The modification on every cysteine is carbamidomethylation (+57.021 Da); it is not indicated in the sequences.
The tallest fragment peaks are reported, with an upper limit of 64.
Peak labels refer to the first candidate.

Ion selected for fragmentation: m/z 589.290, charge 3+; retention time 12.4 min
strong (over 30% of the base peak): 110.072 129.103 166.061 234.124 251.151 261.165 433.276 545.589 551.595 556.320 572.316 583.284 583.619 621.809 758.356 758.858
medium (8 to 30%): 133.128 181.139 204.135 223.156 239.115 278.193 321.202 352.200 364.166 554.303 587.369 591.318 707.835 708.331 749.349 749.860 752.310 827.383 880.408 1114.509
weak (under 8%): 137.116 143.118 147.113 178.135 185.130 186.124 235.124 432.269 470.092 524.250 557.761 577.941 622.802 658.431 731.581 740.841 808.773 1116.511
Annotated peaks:
  110.072 imm. H
  129.103 y1-H2O
  147.113 y1
  186.124 y2-H2O
  204.135 y2
  223.156 a2
  239.115 internal-HT
  251.151 b2
  352.200 b3
  364.166 y3
  524.250 b5
  551.595 y14^3
  557.761 y9^2
  583.284 parent-H2O^3
  583.619 parent-NH3^3
  621.809 y10^2
  707.835 y12^2
  708.331 y12^2 iso1
  749.349 y13-H2O^2
  752.310 y6
  758.356 y13^2
  758.858 y13^2 iso1
  880.408 y7
  1114.509 y9
Peptide call: IHTGDKPHKCEVCGK 99%
Modifications: only the fixed ones; Share of listed intensity explained: 58%; Bonds covered: 10 of 14; Protein match: Zinc finger protein 64 (ZFP64, Q9NTW7); Residues: 168-182; Observed mass: 1764.848 Da; Order not fixed by the main ion series: G4-D5, P7-H8, C10-V12

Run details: Source organism: Homo sapiens. Sample conditions: extract: whole proteome; method: triplex SILAC (light/medium/heavy), basic reversed-phase fractionation, Q Exactive; silac mix: light DMSO, medium lenalidomide 1 uM, heavy lenalidomide 10 uM; fraction: 12. The proteins were cleaved with trypsin. The peptide ions were fragmented by HCD.